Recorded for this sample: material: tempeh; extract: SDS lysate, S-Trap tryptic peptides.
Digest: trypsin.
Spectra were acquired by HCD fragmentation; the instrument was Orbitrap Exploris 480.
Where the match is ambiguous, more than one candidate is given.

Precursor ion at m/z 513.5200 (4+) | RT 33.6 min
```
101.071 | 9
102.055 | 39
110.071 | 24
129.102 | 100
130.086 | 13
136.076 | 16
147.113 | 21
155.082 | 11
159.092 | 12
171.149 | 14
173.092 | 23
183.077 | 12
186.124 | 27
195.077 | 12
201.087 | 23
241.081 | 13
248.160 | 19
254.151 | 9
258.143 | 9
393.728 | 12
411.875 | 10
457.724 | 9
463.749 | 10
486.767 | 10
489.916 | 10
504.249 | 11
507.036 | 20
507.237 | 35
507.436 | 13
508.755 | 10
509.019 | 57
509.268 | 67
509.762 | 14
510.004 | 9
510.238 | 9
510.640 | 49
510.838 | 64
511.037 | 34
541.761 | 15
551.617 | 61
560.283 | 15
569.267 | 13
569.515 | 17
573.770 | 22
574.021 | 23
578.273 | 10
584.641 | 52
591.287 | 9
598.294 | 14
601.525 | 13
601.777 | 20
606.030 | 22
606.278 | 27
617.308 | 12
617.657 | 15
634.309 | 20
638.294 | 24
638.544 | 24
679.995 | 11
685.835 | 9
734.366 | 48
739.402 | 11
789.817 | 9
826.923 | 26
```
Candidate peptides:
1) EAVVGKPHHEEVYAKETK (confident, 99%)
Formula: C91H143N25O29; Calculated monoisotopic mass: 2050.0484 Da; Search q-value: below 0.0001; Residues whose order the peaks leave open: E1-A2, G5-K6, H9-V12, Y13-E16
Interpreted peaks: 147.113 y1 +K; 248.160 y2 +T; 739.402 y6; 617.308 y10²⁺; 411.875 y10³⁺; 685.835 y11²⁺ +H; 734.366 y12²⁺ +P; 489.916 y12³⁺; 826.923 y14²⁺ +GK; 551.617 y14³⁺; 584.641 y15³⁺ +V; 617.657 y16³⁺ +V; 201.087 b2 +EA; 129.102 y1-H2O; 130.086 y1-NH3; 183.077 b2-H2O; 598.294 b11-H2O²⁺; 102.055 a1; 173.092 a2; 509.019 precursor-H2O⁴⁺; 509.268 precursor-NH3⁴⁺; 186.124 internal GK; 258.143 internal KE; 110.071 imm. H; 136.076 imm. Y